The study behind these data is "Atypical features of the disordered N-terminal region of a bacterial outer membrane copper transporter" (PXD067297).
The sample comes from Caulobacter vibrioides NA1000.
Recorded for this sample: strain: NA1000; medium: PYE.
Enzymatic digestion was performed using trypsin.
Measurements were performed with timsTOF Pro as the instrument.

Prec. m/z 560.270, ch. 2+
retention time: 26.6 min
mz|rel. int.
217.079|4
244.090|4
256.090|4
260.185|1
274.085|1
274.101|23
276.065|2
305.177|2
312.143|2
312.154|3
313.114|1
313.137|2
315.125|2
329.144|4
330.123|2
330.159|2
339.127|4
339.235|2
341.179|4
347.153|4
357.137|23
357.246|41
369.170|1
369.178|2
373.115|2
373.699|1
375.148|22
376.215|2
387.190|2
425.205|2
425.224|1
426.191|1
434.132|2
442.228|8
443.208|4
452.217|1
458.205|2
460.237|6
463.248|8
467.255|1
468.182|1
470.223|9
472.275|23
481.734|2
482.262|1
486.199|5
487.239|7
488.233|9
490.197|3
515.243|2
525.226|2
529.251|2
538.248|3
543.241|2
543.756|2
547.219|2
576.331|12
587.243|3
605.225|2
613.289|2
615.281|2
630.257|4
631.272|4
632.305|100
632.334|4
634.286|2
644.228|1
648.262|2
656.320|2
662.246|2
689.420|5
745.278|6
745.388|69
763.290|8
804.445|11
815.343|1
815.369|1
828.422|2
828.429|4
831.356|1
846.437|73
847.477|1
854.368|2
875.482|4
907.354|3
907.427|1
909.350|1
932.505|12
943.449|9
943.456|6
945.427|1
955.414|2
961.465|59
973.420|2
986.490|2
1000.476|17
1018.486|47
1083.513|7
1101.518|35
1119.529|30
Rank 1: TGDTLC(cam)DPLK
Reliability: confident
Calculated monoisotopic mass: 1118.5278 Da
Cleavages seen: 8 of 9
Protein's organism: Caulobacter vibrioides
Residues the ladder does not order: P8-L9
Ions assigned:
m/z 256.090: b3-H2O
m/z 274.101: b3
m/z 276.065: int(C(cam)D)
m/z 339.235: y3-H2O
m/z 347.153: a4
m/z 357.137: b4-H2O
m/z 357.246: y3
m/z 373.115: int(C(cam)DP)
m/z 375.148: b4
m/z 460.237: a5
m/z 470.223: b5-H2O
m/z 472.275: y4
m/z 486.199: int(LC(cam)DP)
m/z 488.233: b5
m/z 490.197: int(DTLC(cam))
m/z 615.281: y5-NH3
m/z 630.257: b6-H2O
m/z 632.305: y5
m/z 648.262: b6
m/z 745.278: b7-H2O
m/z 745.388: y6
m/z 763.290: b7
m/z 828.429: y7-H2O
m/z 846.437: y7
m/z 943.456: y8-H2O
m/z 945.427: a9
m/z 955.414: b9-H2O
m/z 961.465: y8
m/z 973.420: b9
m/z 1000.476: y9-H2O
m/z 1018.486: y9
m/z 1119.529: prec
Likely also present: DAGADLISAASK [z=2] - b3 244.090, y4 376.215, y5 463.248, b6 543.241, y6 576.331, b7 656.320, y7 689.420, y8 804.445, y9 875.482, y10 932.505